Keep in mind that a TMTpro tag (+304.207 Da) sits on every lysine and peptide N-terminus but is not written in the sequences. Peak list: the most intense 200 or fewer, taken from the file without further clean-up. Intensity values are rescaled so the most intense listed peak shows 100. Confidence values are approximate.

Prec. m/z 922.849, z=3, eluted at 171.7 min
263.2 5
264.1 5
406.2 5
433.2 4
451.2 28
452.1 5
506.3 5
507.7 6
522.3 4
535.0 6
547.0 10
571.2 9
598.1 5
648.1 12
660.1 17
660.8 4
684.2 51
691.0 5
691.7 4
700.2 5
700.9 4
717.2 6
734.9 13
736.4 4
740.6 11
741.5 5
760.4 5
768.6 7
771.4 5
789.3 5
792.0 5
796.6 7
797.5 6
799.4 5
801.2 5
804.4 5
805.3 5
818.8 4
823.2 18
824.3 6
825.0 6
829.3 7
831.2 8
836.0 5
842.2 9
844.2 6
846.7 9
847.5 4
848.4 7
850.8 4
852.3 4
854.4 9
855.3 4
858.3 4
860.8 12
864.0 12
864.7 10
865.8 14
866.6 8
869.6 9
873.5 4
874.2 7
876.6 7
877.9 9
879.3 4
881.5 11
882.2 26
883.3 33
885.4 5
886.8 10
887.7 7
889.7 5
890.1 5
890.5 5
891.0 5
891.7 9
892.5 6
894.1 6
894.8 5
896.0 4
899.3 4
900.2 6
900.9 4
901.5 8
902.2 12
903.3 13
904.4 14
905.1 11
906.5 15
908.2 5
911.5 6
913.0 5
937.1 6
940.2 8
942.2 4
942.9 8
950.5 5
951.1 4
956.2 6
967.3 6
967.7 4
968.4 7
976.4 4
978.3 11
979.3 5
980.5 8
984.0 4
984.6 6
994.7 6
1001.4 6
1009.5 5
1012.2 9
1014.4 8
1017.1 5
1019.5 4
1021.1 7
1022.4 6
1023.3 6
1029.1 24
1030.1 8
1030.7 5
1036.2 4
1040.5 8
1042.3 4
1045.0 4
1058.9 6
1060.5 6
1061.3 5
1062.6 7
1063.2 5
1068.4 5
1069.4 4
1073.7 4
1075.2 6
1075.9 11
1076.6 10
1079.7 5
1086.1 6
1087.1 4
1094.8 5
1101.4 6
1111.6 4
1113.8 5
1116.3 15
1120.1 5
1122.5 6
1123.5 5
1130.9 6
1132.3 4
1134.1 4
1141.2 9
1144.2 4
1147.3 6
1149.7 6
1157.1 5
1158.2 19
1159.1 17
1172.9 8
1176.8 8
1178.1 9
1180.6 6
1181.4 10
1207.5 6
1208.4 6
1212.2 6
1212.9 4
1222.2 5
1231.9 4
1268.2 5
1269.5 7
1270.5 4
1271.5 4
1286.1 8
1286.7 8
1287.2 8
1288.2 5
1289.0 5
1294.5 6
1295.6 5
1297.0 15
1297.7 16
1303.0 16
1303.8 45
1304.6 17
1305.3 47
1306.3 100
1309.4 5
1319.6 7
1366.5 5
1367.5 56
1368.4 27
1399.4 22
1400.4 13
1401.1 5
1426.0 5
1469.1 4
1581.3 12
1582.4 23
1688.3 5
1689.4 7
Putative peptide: TELSFFEQLPEEEKK
Estimated confidence: 0.99
Theoretical neutral mass: 2765.5309 Da; Cleavages seen: 12 of 14; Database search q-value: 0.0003
What each peak is:
  451.2 y1
  883.3 y2
  1367.5 y6
  684.2 y6^2+
  740.6 y7^2+
  869.6 y9^2+
  942.9 y10^2+
  1116.3 y13^2+
  1181.4 y14^2+
  535.0 b2
  648.1 b3
  734.9 b4
  882.2 b5
  1029.1 b6
  1158.2 b7
  1399.4 b9
  877.9 b12^2+
  1012.2 y3 or b6-NH3
  452.1 y1 isotope
  1030.1 b6 isotope
  1159.1 b7 isotope
  1368.4 y6 isotope
  1400.4 b9 isotope

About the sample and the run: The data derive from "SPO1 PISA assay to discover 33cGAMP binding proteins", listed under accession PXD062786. Taxon: Bacillus phage SPO1. Conditions of this sample: material: phage-infected cell lysate; extract: soluble protein after heat treatment (PISA); multiplexed conditions: buffer control, 3′3′-cGAMP 200 µM, 3′3′-cGG 200 µM; heat gradient 48–58 °C. The sample was digested using trypsin. Which instrument and fragmentation? Orbitrap Eclipse and CID. Expect fragment mass errors of up to 0.5 m/z.